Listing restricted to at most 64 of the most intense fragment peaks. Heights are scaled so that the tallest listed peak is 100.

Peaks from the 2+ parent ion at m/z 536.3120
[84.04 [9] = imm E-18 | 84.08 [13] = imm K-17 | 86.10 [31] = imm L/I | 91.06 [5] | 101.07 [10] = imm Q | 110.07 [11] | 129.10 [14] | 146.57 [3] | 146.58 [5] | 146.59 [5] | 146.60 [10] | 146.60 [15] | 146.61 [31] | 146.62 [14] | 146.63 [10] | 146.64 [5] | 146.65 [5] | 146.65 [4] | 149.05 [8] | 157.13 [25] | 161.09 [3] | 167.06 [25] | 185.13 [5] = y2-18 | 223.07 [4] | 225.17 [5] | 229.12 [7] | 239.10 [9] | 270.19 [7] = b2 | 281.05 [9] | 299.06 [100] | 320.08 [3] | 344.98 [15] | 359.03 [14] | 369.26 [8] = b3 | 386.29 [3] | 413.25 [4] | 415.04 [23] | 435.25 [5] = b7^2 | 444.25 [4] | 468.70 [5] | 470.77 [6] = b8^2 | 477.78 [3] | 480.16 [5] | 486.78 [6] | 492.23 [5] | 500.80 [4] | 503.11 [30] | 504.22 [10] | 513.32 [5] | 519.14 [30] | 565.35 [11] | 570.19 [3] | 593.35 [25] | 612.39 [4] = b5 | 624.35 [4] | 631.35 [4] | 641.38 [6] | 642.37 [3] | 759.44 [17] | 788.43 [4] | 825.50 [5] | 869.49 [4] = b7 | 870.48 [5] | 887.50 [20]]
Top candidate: RLVKDQEAL 0.90
Mods: none
Chemical formula: C46H82N14O15
Error: +1.0 ppm
Matched intensity: 14%
Cleavages seen: 5 of 8
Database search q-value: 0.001
Protein's organism: Homo sapiens
Order taken from the database: R1-L2, K4-D5, Q6-E7

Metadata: Sample from Homo sapiens. Conditions of this sample: run type: fraction series; strain: SK-N-MC expressing HLA-A*02:01; material: cells; health: Ewing sarcoma; treatment: interferon gamma; dose: 100 IU/mL; time: 24 h; extract: HLA class I peptides (bb7.2 immunoprecipitation); fraction: 3. The analysis was done without digesting the sample with a protease. Spectra from Orbitrap Fusion, fragmentation method HCD.